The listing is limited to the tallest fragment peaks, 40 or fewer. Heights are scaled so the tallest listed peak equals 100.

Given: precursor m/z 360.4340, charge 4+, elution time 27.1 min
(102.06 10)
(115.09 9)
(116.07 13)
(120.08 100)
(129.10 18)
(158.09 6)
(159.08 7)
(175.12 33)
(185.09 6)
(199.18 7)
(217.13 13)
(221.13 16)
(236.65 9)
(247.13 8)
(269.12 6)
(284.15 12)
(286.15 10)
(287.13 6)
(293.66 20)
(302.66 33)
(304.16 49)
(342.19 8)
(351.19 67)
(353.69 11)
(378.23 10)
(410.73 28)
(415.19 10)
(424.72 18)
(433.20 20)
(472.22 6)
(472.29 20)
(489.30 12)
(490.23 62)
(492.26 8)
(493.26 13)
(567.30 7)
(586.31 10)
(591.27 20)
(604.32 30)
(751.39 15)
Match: RFGKDPFTGEER (secure, 99%)
PTMs: none
Elemental formula: C63H95N19O20
Backbone bonds with an ion: 8 of 11
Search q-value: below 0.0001
Measured neutral mass: 1437.707 Da
Residues whose order the peaks leave open: R1-K4
Peak identities:
m/z 102.06: immonium E
m/z 120.08: immonium F
m/z 158.09: y1-17
m/z 159.08: TG internal
m/z 175.12: y1
m/z 286.15: y2-18
m/z 287.13: y2-17
m/z 293.66: b5-18^2+
m/z 302.66: b5^2+
m/z 304.16: y2
m/z 342.19: b6-18^2+
m/z 351.19: b6^2+
m/z 415.19: y3-18
m/z 424.72: b7^2+
m/z 433.20: y3
m/z 472.22: y4-18
m/z 489.30: b4
m/z 490.23: y4
m/z 586.31: b5-18
m/z 591.27: y5
m/z 604.32: b5

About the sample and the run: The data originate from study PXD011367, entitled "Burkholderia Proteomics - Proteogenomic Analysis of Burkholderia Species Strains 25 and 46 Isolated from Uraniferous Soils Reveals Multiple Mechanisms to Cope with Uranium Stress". Sample organism: Burkholderia sp. H5.7(2011). The sample: strain: SRS-46; genome: SAMN08567954; material: cells; treatment: untreated (no uranium); dose: 0 µM uranium; time: 1 day; medium: 4 M medium with 0.04% yeast extract. enzyme=trypsin. What were the spectra measured on? Q Exactive.